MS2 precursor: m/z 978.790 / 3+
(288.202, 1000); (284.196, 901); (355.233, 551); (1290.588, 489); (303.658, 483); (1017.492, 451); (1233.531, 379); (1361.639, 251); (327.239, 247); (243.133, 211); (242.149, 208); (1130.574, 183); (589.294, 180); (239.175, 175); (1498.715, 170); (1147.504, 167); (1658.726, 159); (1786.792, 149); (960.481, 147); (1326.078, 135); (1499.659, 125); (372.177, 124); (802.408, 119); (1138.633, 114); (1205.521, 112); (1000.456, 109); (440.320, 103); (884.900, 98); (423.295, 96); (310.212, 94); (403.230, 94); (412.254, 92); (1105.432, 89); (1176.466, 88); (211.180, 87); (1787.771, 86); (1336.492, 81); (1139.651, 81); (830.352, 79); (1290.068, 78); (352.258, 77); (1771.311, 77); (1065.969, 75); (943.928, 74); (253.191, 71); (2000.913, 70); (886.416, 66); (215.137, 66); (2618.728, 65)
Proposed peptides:
* GLLALGDYMNVQC(+57.02)HAC(+57.02)IGGTNVGEDIR as its M+1 isotope: strong
Modifications: carbamidomethylation on C13 and carbamidomethylation on C16
Calculated mass: 2932.3630 Da
Source protein: Eukaryotic initiation factor 4A-III (EIF4A3, P38919)
Protein positions: 125-151
Taxon: Homo sapiens
Observed mass: 2933.348 Da (M+1 peak)
Order not fixed by the main ion series: G1-L3, G6-D7, N10-V11, G19-T20, N21-V22, G23-E24, I26-R27
Matched peaks: internal ALG (242.149) | b3 (284.196) | y2 (288.202) | a4 (327.239) | b4 (355.233) | y3 (403.230) | y5 (589.294) | y7 (802.408) | y16-H2O++ (884.900) | y8-NH3 (886.416) | y9 (960.481) | y18++ (1000.456) | y10 (1017.492) | y19++ (1065.969) | y11 (1130.574) | y20++ (1147.504) | y22++ (1233.531) | y23++ (1290.068) | y12 (1290.588) | y13 (1361.639) | y14 (1498.715) | y15 (1658.726) | y16 (1786.792)

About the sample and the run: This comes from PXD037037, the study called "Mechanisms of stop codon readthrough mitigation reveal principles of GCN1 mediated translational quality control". The study covers Caenorhabditis elegans and Homo sapiens. Proteolysis was carried out with trypsin. Spectra from Q Exactive HF, fragmentation method HCD.